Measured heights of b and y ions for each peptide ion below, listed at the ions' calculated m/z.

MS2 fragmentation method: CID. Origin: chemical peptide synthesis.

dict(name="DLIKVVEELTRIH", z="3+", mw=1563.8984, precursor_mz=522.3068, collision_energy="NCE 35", mass_to_charge=[156.077, 213.135, 229.118, 263.658, 269.161, 285.186, 320.200, 334.721, 342.202, 384.722, 399.242, 425.262, 449.243, 463.763, 470.297, 498.777, 526.310, 548.311, 569.366, 570.829, 612.359, 639.394, 648.880, 668.434, 705.422, 725.443, 768.436, 797.477, 897.479, 926.519, 996.547, 1039.603, 1095.616], intensity=[24, 3, 34, 10, 16, 2, 31, 2, 16, 24, 7, 29, 14, 16, 19, 26, 14, 26, 19, 17, 93, 43, 67, 100, 53, 5, 21, 16, 10, 36, 3, 3, 3], label=["y1", "y3^2", "b2", "y4^2", "y2", "b5^2", "y5^2", "b6^2", "b3", "y6^2", "b7^2", "y3", "y7^2", "b8^2", "b4", "y8^2", "y4", "y9^2", "b5", "b10^2", "y10^2", "y5", "b11^2", "b6", "b12^2", "y12^2", "y6", "b7", "y7", "b8", "y8", "b9", "y9"])

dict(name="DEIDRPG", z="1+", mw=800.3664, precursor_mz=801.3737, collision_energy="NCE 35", mass_to_charge=[245.077, 329.193, 358.161, 444.220, 473.188, 557.304, 629.289, 686.347, 726.342], intensity=[4, 36, 4, 1, 1, 30, 49, 100, 2], label=["b2", "y3", "b3", "y4", "b4", "y5", "b5", "y6", "b6"])

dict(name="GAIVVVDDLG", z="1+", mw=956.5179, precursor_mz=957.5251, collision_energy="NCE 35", mass_to_charge=[341.218, 440.287, 518.246, 539.355, 617.314, 654.382, 716.383, 769.409, 882.493, 900.504], intensity=[2, 9, 3, 12, 5, 11, 2, 33, 100, 1], label=["b4", "b5", "y5", "b6", "y6", "b7", "y7", "b8", "b9", "y9"])

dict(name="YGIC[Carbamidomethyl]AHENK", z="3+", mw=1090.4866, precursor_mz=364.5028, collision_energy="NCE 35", mass_to_charge=[131.081, 147.113, 221.092, 261.156, 264.132, 299.651, 334.176, 351.655, 379.666, 390.198, 416.176, 436.208, 464.719, 473.198, 494.207, 527.257, 598.294, 758.325], intensity=[1, 9, 8, 6, 2, 1, 2, 6, 14, 1, 9, 55, 100, 1, 1, 2, 2, 2], label=["y2^2", "y1", "b2", "y2", "y4^2", "y5^2", "b3", "b6^2", "y6^2", "y3", "b7^2", "y7^2", "y8^2", "b8^2", "b4", "y4", "y5", "y6"])

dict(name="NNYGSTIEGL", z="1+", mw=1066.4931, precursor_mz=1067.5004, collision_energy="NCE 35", mass_to_charge=[318.166, 392.156, 431.250, 449.178, 532.298, 536.210, 619.330, 637.258, 676.351, 750.342, 839.415, 879.384, 936.406, 953.457], intensity=[2, 9, 7, 10, 9, 6, 36, 8, 47, 43, 100, 77, 26, 19], label=["y3", "b3", "y4", "b4", "y5", "b5", "y6", "b6", "y7", "b7", "y8", "b8", "b9", "y9"])

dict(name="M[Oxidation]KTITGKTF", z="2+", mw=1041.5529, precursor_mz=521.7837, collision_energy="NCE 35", mass_to_charge=[166.086, 267.134, 276.138, 384.219, 388.720, 395.229, 439.244, 448.266, 490.269, 648.339, 776.433, 877.481, 895.525], intensity=[17, 23, 1, 1, 4, 4, 100, 30, 23, 6, 77, 16, 7], label=["y1", "y2", "b2", "y7^2", "b7^2", "y3", "b8^2", "y8^2", "b4", "b6", "b7", "b8", "y8"])

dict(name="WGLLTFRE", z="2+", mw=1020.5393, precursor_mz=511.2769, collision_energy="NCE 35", mass_to_charge=[148.060, 244.108, 276.642, 304.162, 357.192, 389.727, 418.237, 437.750, 451.230, 470.276, 552.278, 571.324, 665.362, 718.392, 778.446, 835.467, 874.493], intensity=[7, 43, 3, 18, 69, 3, 7, 27, 69, 41, 100, 12, 91, 3, 41, 23, 10], label=["y1", "b2", "y4^2", "y2", "b3", "y6^2", "y7^2", "b7^2", "y3", "b4", "y4", "b5", "y5", "b6", "y6", "y7", "b7"])

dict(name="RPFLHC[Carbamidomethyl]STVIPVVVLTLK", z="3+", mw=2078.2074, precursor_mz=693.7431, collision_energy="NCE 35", mass_to_charge=[326.190, 361.245, 406.205, 434.797, 449.721, 474.329, 491.339, 500.245, 514.314, 540.873, 549.779, 573.397, 591.397, 606.321, 651.373, 654.848, 672.465, 704.382, 714.928, 753.916, 771.534, 803.450, 859.992, 868.587, 910.516, 962.060, 981.671, 1080.739, 1098.551, 1181.787, 1211.635, 1268.819], intensity=[2, 2, 6, 23, 5, 1, 31, 15, 3, 51, 61, 3, 1, 91, 9, 3, 8, 2, 2, 3, 4, 3, 2, 100, 2, 4, 19, 7, 5, 3, 9, 3], label=["b5^2", "y3", "b6^2", "y8^2", "b7^2", "y4", "y9^2", "b8^2", "b4", "y10^2", "b9^2", "y5", "y11^2", "b10^2", "b5", "b11^2", "y6", "b12^2", "y13^2", "b13^2", "y7", "b14^2", "b15^2", "y8", "b16^2", "y17^2", "y9", "y10", "b9", "y11", "b10", "y12"])

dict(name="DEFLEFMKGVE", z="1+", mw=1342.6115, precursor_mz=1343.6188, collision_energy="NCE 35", mass_to_charge=[392.145, 432.245, 505.229, 563.286, 634.272, 710.354, 781.340, 839.397, 912.381, 952.481, 1040.476, 1097.497, 1099.549, 1196.566, 1228.592], intensity=[2, 5, 4, 12, 9, 7, 21, 3, 26, 7, 5, 32, 12, 100, 13], label=["b3", "y4", "b4", "y5", "b5", "y6", "b6", "y7", "b7", "y8", "b8", "b9", "y9", "b10", "y10"])

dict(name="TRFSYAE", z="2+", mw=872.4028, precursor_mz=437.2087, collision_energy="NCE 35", mass_to_charge=[148.060, 219.098, 258.156, 363.682, 382.161, 405.224, 469.193, 492.257, 616.261, 655.320, 726.357], intensity=[38, 21, 15, 20, 8, 5, 2, 8, 21, 35, 100], label=["y1", "y2", "b2", "b6^2", "y3", "b3", "y4", "b4", "y5", "b5", "b6"])

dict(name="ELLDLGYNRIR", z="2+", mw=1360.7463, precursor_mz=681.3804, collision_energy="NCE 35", mass_to_charge=[243.134, 288.203, 389.720, 446.262, 471.245, 503.775, 560.317, 616.859, 778.432, 891.516, 1074.558, 1187.642], intensity=[1, 2, 2, 100, 2, 4, 3, 26, 3, 2, 2, 3], label=["b2", "y2", "y6^2", "y7^2", "b4", "y8^2", "y9^2", "y10^2", "y6", "y7", "b9", "b10"])